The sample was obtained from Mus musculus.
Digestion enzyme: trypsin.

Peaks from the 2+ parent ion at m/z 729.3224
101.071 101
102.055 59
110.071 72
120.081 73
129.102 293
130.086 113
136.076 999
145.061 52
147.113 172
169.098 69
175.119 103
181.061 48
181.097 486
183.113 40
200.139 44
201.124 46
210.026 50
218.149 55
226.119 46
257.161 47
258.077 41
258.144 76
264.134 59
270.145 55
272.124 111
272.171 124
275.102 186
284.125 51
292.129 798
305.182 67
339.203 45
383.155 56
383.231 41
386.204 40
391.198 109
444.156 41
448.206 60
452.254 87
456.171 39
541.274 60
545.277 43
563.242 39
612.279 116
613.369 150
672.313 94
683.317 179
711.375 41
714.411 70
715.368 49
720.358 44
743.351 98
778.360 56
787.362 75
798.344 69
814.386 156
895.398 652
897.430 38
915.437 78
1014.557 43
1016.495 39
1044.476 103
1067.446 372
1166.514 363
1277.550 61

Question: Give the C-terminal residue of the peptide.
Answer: Lysine (K)

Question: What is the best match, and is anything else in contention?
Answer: YQVD[Carbamidomethyl]PDAC[Carbamidomethyl]FSAK, probable

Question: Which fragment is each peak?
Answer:
* 101.071 = immonium Q
* 120.081 = immonium F
* 129.102 = y1-H2O+
* 130.086 = y1-NH3+
* 136.076 = immonium Y
* 147.113 = y1+
* 200.139 = y2-H2O+
* 201.124 = y2-NH3+
* 218.149 = y2+
* 264.134 = a2+
* 272.124 = internal VD[Carbamidomethyl]
* 275.102 = b2-NH3+
* 284.125 = internal PDA
* 292.129 = b2+
* 305.182 = y3+
* 391.198 = b3+
* 444.156 = internal PDAC[Carbamidomethyl]
* 448.206 = y8++
* 452.254 = y4+
* 456.171 = internal D[Carbamidomethyl]PDA
* 563.242 = b4+
* 612.279 = y5+
* 683.317 = y6+
* 798.344 = y7+
* 895.398 = y8+
* 1067.446 = y9+
* 1166.514 = y10+
* 1277.550 = y11-NH3+

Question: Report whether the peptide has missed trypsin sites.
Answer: No missed cleavages.